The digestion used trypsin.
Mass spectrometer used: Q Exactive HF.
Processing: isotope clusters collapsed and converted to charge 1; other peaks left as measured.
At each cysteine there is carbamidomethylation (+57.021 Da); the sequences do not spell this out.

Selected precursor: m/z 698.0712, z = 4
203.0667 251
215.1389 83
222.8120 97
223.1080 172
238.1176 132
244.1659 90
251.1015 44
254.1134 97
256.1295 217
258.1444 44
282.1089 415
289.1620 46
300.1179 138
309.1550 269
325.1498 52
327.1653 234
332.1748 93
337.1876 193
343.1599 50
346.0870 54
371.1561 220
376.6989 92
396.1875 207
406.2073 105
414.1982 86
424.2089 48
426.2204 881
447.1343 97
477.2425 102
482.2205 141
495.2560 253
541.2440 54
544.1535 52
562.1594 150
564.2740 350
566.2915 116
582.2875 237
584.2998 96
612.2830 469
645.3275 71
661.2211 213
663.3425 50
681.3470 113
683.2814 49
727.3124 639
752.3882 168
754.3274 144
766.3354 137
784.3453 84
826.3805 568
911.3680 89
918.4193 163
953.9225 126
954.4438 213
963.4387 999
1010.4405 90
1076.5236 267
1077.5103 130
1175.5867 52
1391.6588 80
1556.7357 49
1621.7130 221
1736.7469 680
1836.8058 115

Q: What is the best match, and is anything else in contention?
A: DSPAPASASVAVDDDTDVIHVDADHNR
Conf.: 99%

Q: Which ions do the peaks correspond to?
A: {"289.1620": "y(2)", "426.2204": "y(3)", "541.2440": "y(4)", "612.2830": "y(5)", "727.3124": "y(6)", "826.3805": "y(7)", "963.4387": "y(8)", "482.2205": "y(8)++", "1076.5236": "y(9)", "1175.5867": "y(10)", "1391.6588": "y(12)", "1621.7130": "y(14)", "1736.7469": "y(15)", "918.4193": "y(16)++", "953.9225": "y(17)++", "203.0667": "b(2)", "300.1179": "b(3)", "371.1561": "b(4)", "784.3453": "b(9)", "954.4438": "b(11)", "282.1089": "b(3)-H2O", "766.3354": "b(9)-H2O", "343.1599": "a(4)", "238.1176": "internal SPA-H2O", "256.1295": "internal SPA", "258.1444": "internal ASV", "327.1653": "internal APAS", "337.1876": "internal PAPA", "346.0870": "internal DDD", "414.1982": "internal PASAS", "447.1343": "internal DDDT", "495.2560": "internal PAPASA"}

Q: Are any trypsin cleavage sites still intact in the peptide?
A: No missed cleavages.

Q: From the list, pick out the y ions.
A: y2, y3, y4, y5, y6, y7, y8, y9, y10, y12, y14, y15, y16 and y17.

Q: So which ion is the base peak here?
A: m/z 963.4387 is labelled y(8), which refers to the last 8 residues (HVDADHNR), charge 1+.

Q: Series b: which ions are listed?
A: b2, b3, b4, b9 and b11.